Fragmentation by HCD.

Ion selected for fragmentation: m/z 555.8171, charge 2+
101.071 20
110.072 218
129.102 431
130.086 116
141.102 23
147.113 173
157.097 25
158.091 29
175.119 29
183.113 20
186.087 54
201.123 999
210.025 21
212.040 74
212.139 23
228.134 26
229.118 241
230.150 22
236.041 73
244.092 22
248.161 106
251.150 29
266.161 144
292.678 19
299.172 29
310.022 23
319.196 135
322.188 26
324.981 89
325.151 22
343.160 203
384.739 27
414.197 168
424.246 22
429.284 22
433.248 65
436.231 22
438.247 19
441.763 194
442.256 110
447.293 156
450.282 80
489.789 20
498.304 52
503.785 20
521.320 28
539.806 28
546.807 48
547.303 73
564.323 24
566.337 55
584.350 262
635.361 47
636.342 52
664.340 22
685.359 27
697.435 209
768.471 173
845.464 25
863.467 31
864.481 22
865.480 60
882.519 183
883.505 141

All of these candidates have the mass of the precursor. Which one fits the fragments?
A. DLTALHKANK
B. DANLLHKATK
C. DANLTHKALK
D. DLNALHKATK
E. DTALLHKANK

D fits best. Number of matched b and y ions: 6 for A, 11 for B, 4 for C, 17 for D and 3 for E.

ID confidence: 0.99
Interpreted peaks: {"110.072": "imm H", "129.102": "y1-H2O+", "130.086": "y1-NH3+", "147.113": "y1+", "158.091": "internal NA-CO", "186.087": "internal NA", "201.123": "a2+", "228.134": "internal LN", "229.118": "b2+", "230.150": "y2-H2O+", "248.161": "y2+", "251.150": "internal LH", "266.161": "internal HK", "292.678": "y5++", "299.172": "internal LNA", "319.196": "y3+", "322.188": "internal ALH", "325.151": "b3-H2O+", "343.160": "b3+", "384.739": "y7++", "414.197": "b4+", "429.284": "y4-H2O+", "433.248": "y8-NH3++", "436.231": "internal NALH", "438.247": "internal HKAT", "441.763": "y8++", "447.293": "y4+", "450.282": "internal ALHK", "489.789": "y9-NH3++", "498.304": "y9++", "546.807": "parent-H2O++", "547.303": "parent-NH3++", "566.337": "y5-H2O+", "584.350": "y5+", "636.342": "a6+", "664.340": "b6+", "697.435": "y6+", "768.471": "y7+", "845.464": "b8-H2O+", "863.467": "b8+", "865.480": "y8-NH3+", "882.519": "y8+"}